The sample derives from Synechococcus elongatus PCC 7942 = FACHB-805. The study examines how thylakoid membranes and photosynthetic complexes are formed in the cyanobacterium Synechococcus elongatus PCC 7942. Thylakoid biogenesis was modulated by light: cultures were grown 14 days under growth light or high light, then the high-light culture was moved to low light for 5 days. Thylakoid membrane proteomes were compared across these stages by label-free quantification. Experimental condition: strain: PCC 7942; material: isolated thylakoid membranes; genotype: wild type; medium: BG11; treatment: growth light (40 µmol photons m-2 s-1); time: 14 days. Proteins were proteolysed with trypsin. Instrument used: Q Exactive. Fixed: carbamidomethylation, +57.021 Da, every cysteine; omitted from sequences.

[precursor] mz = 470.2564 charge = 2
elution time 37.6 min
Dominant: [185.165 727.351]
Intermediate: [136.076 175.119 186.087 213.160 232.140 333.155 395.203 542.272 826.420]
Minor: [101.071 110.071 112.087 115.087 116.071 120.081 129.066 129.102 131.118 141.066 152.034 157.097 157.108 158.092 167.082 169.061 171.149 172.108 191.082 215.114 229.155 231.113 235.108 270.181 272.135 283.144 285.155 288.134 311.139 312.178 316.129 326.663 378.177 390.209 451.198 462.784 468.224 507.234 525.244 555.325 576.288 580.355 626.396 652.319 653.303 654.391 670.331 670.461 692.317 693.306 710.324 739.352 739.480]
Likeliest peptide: LVGQFYGR - 0.99
Molecular formula: C44H66N12O11
Theoretical neutral mass: 938.4974 Da
Mass error: +0.9 ppm
Explained intensity: 84%
Protein's organism: Synechococcus elongatus
Precursor neutral mass: 938.498 Da
Order not shown by the fragments: none
Matched peaks:
101.071  imm. Q
112.087  imm. R-NH3
120.081  imm. F
129.102  int(VG-CO)
136.076  imm. Y
157.097  int(VG)
157.108  y1-H2O+
158.092  y1-NH3+
175.119  y1+
185.165  a2+
186.087  int(GQ)
213.160  b2+
215.114  y2-NH3+
232.140  y2+
270.181  b3+
283.144  int(FY-CO)
285.155  int(VGQ)
311.139  int(FY)
333.155  int(GQF)
378.177  y3-NH3+
395.203  y3+
525.244  y4-NH3+
542.272  y4+
653.303  y5-NH3+
670.331  y5+
710.324  y6-NH3+
727.351  y6+
826.420  y7+